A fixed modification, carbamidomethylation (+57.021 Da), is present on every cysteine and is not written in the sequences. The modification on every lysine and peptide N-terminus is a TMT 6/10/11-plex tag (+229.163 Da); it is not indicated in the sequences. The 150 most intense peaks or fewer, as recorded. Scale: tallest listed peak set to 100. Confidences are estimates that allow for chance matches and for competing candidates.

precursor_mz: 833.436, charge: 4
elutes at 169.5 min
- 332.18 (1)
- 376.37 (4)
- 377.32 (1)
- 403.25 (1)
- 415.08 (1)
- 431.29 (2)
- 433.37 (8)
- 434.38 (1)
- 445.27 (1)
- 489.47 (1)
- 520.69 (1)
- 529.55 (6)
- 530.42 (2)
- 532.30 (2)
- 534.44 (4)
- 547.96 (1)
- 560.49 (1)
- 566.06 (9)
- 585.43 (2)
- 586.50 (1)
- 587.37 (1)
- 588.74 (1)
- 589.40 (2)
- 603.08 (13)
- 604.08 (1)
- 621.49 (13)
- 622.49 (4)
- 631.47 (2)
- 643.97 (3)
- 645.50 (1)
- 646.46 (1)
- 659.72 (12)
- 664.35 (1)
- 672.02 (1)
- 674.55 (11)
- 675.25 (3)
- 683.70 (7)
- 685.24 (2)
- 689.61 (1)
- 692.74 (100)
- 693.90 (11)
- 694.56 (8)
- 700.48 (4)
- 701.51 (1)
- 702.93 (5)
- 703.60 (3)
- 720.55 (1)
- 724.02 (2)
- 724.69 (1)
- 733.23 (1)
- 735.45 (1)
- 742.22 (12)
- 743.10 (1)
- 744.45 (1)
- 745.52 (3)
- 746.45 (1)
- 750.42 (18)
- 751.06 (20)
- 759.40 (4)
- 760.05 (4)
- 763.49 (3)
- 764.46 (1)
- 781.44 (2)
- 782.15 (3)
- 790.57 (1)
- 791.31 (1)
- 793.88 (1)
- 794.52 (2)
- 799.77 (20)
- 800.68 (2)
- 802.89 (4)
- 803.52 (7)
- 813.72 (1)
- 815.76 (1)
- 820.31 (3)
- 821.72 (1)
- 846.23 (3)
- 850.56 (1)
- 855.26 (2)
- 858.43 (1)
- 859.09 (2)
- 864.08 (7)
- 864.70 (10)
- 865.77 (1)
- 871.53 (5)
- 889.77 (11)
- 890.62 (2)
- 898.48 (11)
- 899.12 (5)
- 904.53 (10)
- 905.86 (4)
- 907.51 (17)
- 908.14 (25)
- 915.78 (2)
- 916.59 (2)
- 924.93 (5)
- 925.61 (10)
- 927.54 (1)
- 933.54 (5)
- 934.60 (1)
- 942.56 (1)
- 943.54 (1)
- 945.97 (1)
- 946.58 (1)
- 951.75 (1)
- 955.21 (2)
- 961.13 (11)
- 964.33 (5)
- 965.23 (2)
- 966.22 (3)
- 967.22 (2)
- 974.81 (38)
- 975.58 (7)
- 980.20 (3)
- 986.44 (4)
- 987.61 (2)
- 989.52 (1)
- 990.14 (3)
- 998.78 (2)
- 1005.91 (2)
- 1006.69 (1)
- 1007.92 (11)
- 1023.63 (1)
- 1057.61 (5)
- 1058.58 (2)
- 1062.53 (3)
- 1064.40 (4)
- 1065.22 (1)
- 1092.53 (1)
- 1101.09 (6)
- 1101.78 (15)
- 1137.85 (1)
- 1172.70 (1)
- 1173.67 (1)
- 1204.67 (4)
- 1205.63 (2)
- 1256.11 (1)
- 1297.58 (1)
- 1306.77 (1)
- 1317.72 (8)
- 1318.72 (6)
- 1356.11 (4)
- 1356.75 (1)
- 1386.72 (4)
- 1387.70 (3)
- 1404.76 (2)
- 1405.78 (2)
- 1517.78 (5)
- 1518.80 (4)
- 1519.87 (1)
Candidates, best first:
#1 GQDGLQNDFLSISEDVPRPPDTVSTGK (confident)
Modifications: only the fixed ones; Elemental formula: C138[13C]8H234N36[15N]2O50; Theoretical neutral mass: 3329.7145 Da; Bond coverage: 15 of 26; Source protein: Pseudouridylate synthase 7 homolog (PUS7, Q96PZ0); Observed mass: 3329.715 Da; Residues the ladder does not order: G1-L5, Q6-D8, P17-R18, P19-V23
Peak assignments: 376.37 = y(1); 377.32 = y(1) isotope; 433.37 = y(2); 434.38 = y(2) isotope; 534.44 = y(3); 566.06 = y(9) 2+; 603.08 = b(9) 2+; 621.49 = y(4); 622.49 = y(4) isotope; 659.72 = b(10) 2+; 692.74 = y(11) 2+; 700.48 = b(5); 701.51 = b(5) isotope; 742.22 = y(12) 2+; 799.77 = y(13) 2+; 864.08 = y(14) 2+; 898.48 = y(15)-H2O 2+; 907.51 = y(15) 2+; 964.33 = y(16) 2+; 974.81 = b(16) 2+; 1007.92 = y(17) 2+; 1057.61 = b(8); 1058.58 = b(8) isotope; 1064.40 = y(18) 2+; 1101.09 = b(18) 2+; 1204.67 = b(9); 1205.63 = b(9) isotope; 1317.72 = b(10); 1318.72 = b(10) isotope; 1386.72 = b(11)-H2O; 1517.78 = b(12); 1518.80 = b(12) isotope

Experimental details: Sample: Homo sapiens. Recorded for this sample: run type: fraction series; strain: Jurkat; material: cells; health: T-cell acute lymphoblastic leukemia cell line; time: 4 hours; tmt channels: vehicle (DMSO) x3, ALV1 1 µM, ALV2 1 µM; fraction: 23. The proteins had been digested by trypsin. The fragmentation method was CID, and the measurements were made on Orbitrap Fusion Lumos. The fragment scans are low resolution (about ±0.5 m/z).